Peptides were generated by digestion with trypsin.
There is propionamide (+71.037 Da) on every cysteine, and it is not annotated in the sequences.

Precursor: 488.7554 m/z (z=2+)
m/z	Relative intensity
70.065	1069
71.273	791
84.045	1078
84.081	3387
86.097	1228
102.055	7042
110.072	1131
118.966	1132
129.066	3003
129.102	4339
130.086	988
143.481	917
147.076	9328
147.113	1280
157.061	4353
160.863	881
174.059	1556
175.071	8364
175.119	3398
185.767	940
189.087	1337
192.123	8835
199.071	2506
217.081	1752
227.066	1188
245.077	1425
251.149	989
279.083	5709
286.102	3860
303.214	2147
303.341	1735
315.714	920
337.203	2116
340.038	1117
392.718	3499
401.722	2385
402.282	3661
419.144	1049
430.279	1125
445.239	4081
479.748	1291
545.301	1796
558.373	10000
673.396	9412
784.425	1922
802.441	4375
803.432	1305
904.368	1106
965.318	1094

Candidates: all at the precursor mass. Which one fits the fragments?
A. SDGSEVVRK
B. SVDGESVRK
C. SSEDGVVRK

The answer is C. How many b and y ions does each candidate match? 4 for A, 4 for B and 11 for C.

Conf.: high, 99%
Ion assignments: 147.113 [y1]; 303.214 [y2]; 402.282 [y3]; 558.373 [y5]; 673.396 [y6]; 337.203 [y6^2]; 802.441 [y7]; 401.722 [y7^2]; 445.239 [y8^2]; 175.071 [b2]; 419.144 [b4]; 129.102 [y1-18]; 130.086 [y1-17]; 784.425 [y7-18]; 392.718 [y7-18^2]; 157.061 [b2-18]; 286.102 [b3-18]; 147.076 [a2]; 479.748 [p-18^2]; 189.087 [internal SE-28]; 199.071 [internal SE-18]; 217.081 [internal SE]; 227.066 [internal ED-18]; 245.077 [internal ED]; 84.045 [immonium E-18]; 84.081 [immonium K-17]; 102.055 [immonium E]